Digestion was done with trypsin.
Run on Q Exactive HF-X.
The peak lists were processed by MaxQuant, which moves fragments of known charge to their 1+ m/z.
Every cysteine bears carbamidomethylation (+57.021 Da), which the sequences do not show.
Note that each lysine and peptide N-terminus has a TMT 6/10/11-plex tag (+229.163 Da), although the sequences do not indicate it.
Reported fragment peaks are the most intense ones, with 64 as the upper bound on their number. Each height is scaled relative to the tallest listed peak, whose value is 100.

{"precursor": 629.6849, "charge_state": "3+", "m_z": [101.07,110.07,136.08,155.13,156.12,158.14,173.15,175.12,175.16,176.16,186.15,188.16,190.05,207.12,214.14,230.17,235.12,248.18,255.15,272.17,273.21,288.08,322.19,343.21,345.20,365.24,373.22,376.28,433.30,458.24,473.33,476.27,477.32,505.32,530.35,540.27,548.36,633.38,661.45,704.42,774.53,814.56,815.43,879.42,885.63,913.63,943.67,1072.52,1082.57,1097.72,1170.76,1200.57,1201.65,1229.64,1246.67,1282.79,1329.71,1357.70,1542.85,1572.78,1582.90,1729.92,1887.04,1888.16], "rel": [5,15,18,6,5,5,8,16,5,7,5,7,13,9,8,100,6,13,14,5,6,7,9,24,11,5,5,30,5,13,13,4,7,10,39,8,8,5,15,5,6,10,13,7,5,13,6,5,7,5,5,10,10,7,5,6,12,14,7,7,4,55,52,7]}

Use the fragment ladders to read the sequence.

Since the precursor at m/z 629.6849 has charge 3+, its neutral mass is 1886.033 Da.

The y series goes from the C-terminus, and its starting value is water plus a proton (19.018):
y1 376.28: +357.26 = K(+229.16)
y2 433.30: +57.02 = G
y3 530.35: +97.05 = P
y 1542.85: +1012.50 = a gap, left open
From the last y ion up to MH+: 344.19 = D with the terminal +229.16

b series | from N-terminus | start H+ (1.007):
b1 345.20: +344.19 = D with the terminal +229.16
b 1082.57: +737.37 = a gap, left open
b 1229.64: +147.07 = F
b 1357.70: +128.06 = Q
The whole peptide (MH+ - H2O) lies 511.33 above the last b ion, matching a gap, left open

What the steps support is D<gap 737.37>FQPGK; they leave the rest open.

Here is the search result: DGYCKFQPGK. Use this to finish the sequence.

737.37 = GYC(cam)K(tmt) (calculated 737.373)
The peptide's calculated mass is 1886.033 Da.

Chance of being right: 99%
Annotation: 101.07 (imm(Q)) | 136.08 (imm(Y)) | 230.17 (whole tag) | 345.20 (b1) | 376.28 (y1) | 433.30 (y2) | 530.35 (y3) | 1082.57 (b5) | 1201.65 (a6) | 1229.64 (b6) | 1329.71 (a7) | 1357.70 (b7) | 1542.85 (y9) | 1887.04 (precursor)